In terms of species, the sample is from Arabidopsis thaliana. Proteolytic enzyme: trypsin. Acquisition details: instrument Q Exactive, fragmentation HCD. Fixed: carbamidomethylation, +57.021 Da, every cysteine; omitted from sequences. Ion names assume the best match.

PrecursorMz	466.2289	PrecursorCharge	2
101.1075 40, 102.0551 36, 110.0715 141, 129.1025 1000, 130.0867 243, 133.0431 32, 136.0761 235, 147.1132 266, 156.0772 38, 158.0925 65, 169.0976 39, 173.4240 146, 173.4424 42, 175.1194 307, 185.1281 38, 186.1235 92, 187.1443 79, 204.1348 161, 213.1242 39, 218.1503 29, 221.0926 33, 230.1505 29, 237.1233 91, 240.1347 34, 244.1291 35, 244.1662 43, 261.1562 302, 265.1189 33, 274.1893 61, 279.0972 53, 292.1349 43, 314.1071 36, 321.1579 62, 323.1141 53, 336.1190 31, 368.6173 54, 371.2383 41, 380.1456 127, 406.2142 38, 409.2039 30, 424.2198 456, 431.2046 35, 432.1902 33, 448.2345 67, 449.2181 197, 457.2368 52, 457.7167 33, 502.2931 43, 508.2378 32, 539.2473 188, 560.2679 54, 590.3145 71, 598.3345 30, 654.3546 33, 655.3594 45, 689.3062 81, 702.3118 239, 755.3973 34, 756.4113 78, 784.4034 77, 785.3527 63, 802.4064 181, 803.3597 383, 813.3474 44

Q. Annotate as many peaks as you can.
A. a1 101.11 | y1-18 129.10 | y1-17 130.09 | imm(Y) 136.08 | y1 147.11 | y2-18 186.12 | y2 204.13 | b2-17 213.12 | internal YG 221.09 | b2 230.15 | internal TY-28 237.12 | y3-17 244.13 | y3 261.16 | internal TY 265.12 | internal YD 279.10 | internal DYG 336.12 | internal TYD 380.15 | y4 424.22 | precursor-17^2 457.72 | b4 508.24 | y5 539.25 | y6 702.31 | b7 785.35 | y7 803.36

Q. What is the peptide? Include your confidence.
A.
1. KTYDYGGK: near certain

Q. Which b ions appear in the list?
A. b2, b4 and b7.

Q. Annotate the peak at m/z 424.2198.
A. Identity of m/z 424.2198: y4 - the last 4 residues (YGGK), charge 1+.

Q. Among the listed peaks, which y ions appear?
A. y1, y2, y3, y4, y5, y6 and y7.

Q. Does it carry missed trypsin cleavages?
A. Missed cleavages: 1; C-terminal to K1.